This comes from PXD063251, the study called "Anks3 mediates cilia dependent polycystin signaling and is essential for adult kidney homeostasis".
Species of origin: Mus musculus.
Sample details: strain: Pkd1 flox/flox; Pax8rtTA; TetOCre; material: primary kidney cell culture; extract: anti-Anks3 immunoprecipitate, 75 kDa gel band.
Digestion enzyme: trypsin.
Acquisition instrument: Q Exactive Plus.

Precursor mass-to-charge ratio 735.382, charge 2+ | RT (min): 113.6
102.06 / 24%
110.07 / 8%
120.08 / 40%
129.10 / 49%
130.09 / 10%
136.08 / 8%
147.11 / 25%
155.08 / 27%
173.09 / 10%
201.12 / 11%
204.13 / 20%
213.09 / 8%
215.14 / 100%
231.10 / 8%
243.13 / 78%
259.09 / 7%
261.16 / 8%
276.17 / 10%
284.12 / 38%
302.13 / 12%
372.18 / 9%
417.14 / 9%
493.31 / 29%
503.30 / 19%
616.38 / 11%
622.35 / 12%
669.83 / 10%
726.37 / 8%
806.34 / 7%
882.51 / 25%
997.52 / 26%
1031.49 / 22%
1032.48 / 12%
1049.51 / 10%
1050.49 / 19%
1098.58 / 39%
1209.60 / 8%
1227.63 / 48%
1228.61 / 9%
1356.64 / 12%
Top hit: IEETDFLEAFKK
Confidence: 0.99
Mods: none | Chemical formula: C68H104N14O22 | Monoisotopic mass: 1468.7450 Da | Backbone bonds with an ion: 8 of 11 | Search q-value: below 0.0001 | Protein: ATPase family gene 2 protein homolog B (Afg2b, A0A7N9VSG0) | Residues: 427-438 | Measured neutral mass: 1468.749 Da
Identified fragments:
  102.06 imm. E
  120.08 imm. F
  129.10 y1-H2O
  130.09 y1-NH3
  147.11 y1
  213.09 int. ET-H2O
  215.14 a2
  231.10 int. ET
  243.13 b2
  259.09 int. EE
  261.16 int. FL
  276.17 int. FK
  372.18 b3
  493.31 y4
  622.35 y5
  669.83 y11-H2O²⁺
  726.37 precursor-H2O²⁺
  882.51 y7
  997.52 y8
  1098.58 y9
  1209.60 y10-H2O
  1227.63 y10
  1356.64 y11